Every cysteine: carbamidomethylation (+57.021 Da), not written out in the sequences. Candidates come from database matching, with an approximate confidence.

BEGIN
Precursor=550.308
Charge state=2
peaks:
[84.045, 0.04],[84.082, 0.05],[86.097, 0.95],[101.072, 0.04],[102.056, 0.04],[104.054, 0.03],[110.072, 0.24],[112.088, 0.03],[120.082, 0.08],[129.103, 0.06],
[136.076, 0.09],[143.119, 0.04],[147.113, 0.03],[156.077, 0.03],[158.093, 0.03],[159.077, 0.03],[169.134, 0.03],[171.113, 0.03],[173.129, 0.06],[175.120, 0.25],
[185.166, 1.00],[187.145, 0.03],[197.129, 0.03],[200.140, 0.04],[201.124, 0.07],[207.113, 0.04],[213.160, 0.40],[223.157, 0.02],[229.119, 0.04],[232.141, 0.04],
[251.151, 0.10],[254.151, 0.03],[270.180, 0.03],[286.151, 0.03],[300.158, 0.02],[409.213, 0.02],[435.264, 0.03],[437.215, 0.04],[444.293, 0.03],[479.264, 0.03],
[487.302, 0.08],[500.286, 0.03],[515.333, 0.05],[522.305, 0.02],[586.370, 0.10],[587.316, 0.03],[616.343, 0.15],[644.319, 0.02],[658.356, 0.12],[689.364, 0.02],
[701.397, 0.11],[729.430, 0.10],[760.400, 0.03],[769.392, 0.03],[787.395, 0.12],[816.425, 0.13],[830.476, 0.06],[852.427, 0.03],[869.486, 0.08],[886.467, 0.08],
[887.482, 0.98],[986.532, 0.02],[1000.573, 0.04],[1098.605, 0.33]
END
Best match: LVADDAALVGR, probability 99%
Modifications: none
Elemental formula: C47H82N14O16
Calculated monoisotopic mass: 1098.6033 Da
Share of listed intensity explained: 46%
Protein's organism: Streptomyces rimosus
Precursor neutral mass: 1098.601 Da
Order not shown by the fragments: L8-V9
Fragment ions: y1 (175.120); y2 (232.141); y4 (444.293); y5 (515.333); y6 (586.370); y7 (701.397); y8 (816.425); y10 (986.532); b2 (213.160); y1-NH3 (158.093); a2 (185.166); internal VA-CO (143.119); internal VA (171.113); internal LVG (270.180); immonium L/I (86.097); immonium R-NH3 (112.088)

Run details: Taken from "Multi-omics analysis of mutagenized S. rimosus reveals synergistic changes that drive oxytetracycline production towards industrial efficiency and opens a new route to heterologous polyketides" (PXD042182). Species sampled: Streptomyces rimosus subsp. rimosus. Experimental condition: material: cells. Peptides were generated by digestion with trypsin. Recorded on Q Exactive HF. These are deconvoluted peaks, so an ion of higher charge, the precursor included, can appear at its 1+ m/z.